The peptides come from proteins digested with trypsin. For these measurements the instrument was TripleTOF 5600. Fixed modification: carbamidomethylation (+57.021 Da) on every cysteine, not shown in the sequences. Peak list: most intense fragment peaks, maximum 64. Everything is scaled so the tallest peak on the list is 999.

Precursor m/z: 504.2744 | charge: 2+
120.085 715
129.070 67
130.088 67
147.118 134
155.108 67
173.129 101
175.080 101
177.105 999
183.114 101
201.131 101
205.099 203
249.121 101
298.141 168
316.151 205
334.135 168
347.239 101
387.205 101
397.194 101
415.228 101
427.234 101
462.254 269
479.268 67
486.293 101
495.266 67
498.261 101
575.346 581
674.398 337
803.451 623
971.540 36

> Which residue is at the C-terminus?
That is lysine (K).

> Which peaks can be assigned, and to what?
462.254 [y4]; 575.346 [y5 +I]; 674.398 [y6 +V]; 803.451 [y7 +E]; 205.099 [b2 +GF]; 334.135 [b3 +E]; 130.088 [y1-17]; 177.105 [a2]; 495.266 [parent-18^2]; 298.141 [internal IDS-18]; 316.151 [internal IDS]

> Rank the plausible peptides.
#1 GFEVIDSIK | 0.99

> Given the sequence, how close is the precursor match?
Error in ppm: +0.7 (calculated m/z 504.2740).

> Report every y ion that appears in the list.
y4, y5, y6 and y7.

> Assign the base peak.
m/z 177.105 is assigned as a2, that is, the first 2 residues (GF), charge 1+, minus CO.

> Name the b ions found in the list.
b2 and b3.